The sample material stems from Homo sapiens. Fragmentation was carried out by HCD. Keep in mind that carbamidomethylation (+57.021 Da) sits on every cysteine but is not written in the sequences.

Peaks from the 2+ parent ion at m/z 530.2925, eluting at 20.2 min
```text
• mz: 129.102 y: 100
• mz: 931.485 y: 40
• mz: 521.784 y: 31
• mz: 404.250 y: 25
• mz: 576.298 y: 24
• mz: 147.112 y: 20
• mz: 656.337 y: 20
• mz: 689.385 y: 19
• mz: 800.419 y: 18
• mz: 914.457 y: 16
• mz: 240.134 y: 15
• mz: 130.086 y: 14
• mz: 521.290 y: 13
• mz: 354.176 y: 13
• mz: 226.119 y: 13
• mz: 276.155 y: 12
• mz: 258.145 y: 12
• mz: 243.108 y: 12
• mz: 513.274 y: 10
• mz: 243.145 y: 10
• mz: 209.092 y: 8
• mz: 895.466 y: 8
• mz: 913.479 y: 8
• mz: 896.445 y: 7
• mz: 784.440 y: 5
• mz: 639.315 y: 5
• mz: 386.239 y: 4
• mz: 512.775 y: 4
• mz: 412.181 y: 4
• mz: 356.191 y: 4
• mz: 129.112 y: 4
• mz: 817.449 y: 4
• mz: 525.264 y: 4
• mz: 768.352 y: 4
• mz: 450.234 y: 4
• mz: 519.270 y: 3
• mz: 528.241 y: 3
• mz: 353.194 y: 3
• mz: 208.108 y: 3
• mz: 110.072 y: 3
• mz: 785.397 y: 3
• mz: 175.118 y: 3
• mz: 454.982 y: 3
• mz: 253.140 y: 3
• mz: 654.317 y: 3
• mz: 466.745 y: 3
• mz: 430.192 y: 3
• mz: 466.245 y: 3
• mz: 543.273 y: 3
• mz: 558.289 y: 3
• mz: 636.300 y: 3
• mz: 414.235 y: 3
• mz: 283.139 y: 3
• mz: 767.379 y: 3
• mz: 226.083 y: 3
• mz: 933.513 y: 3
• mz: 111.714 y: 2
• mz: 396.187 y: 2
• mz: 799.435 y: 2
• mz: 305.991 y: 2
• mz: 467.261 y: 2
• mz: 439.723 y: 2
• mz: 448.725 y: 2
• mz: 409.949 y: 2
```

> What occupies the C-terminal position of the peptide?
It is lysine (K).

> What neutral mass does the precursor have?
1058.570 Da, found by subtracting 1.00728 from the m/z and multiplying the difference by 2.

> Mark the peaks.
129.102 = y(1)-H2O+, 130.086 = y(1)-NH3+, 147.112 = y(1)+, 226.119 = b(2)-NH3+, 243.108 = int(NQ), 243.145 = b(2)+, 258.145 = y(2)-H2O+, 276.155 = y(2)+, 353.194 = b(3)-H2O+, 354.176 = b(3)-NH3+, 356.191 = int(NQI), 386.239 = y(3)-H2O+, 404.250 = y(3)+, 414.235 = int(IGDK), 430.192 = int(GDKE), 448.725 = b(8)-NH3++, 466.245 = y(8)++, 466.745 = y(8)++ isotope, 467.261 = b(4)-NH3+, 519.270 = y(4)+, 521.290 = prec-H2O++, 521.784 = prec-NH3++, 558.289 = y(5)-H2O+, 576.298 = y(5)+, 639.315 = b(6)-NH3+, 656.337 = b(6)+, 689.385 = y(6)+, 784.440 = b(7)+, 799.435 = y(7)-H2O+, 800.419 = y(7)-NH3+, 817.449 = y(7)+, 895.466 = b(8)-H2O+, 896.445 = b(8)-NH3+, 913.479 = b(8)+, 914.457 = y(8)-NH3+, 931.485 = y(8)+

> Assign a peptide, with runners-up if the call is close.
{"KNQIGDKEK": "99%"}